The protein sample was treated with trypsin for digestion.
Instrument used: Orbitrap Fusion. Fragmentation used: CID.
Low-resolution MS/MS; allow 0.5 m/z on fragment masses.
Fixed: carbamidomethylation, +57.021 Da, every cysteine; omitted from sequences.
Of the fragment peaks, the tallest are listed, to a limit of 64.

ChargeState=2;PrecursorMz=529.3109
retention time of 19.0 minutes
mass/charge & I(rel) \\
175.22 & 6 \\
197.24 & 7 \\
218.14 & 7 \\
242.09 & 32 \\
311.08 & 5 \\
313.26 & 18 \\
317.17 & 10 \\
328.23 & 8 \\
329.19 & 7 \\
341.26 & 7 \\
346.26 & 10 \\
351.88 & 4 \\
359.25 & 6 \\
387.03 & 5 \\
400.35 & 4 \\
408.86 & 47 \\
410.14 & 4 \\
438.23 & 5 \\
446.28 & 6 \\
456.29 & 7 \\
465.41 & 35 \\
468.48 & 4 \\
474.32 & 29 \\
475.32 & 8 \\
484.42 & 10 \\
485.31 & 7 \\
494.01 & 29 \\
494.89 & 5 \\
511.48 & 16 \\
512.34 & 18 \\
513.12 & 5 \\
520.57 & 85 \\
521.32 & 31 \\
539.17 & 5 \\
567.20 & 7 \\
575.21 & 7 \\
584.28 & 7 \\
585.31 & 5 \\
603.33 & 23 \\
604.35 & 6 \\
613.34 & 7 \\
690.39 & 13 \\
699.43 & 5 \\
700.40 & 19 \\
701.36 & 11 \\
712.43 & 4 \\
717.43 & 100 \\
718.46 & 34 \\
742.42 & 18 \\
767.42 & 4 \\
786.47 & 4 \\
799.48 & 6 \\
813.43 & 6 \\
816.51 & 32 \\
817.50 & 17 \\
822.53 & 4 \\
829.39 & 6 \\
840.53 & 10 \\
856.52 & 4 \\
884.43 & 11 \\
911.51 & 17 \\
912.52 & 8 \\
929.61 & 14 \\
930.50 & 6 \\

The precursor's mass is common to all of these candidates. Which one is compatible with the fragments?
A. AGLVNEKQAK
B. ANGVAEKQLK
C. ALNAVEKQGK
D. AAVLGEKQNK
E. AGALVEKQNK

Option A, AGLVNEKQAK.

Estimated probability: 0.99
Fragment annotation:
* 218.14 = y2
* 242.09 = b3
* 313.26 = a4
* 328.23 = y3-18
* 341.26 = b4
* 346.26 = y3
* 359.25 = y6^2
* 408.86 = y7^2
* 438.23 = b5-17
* 465.41 = y8^2
* 474.32 = y4
* 475.32 = y4 M+1
* 494.01 = y9^2
* 520.57 = precursor-18^2
* 584.28 = b6
* 603.33 = y5
* 604.35 = y5 M+1
* 699.43 = y6-18
* 700.40 = y6-17
* 701.36 = y6-17 M+1
* 712.43 = b7
* 717.43 = y6
* 718.46 = y6 M+1
* 799.48 = y7-17
* 816.51 = y7
* 817.50 = y7 M+1
* 822.53 = b8-18
* 840.53 = b8
* 911.51 = b9
* 929.61 = y8
* 930.50 = y8 M+1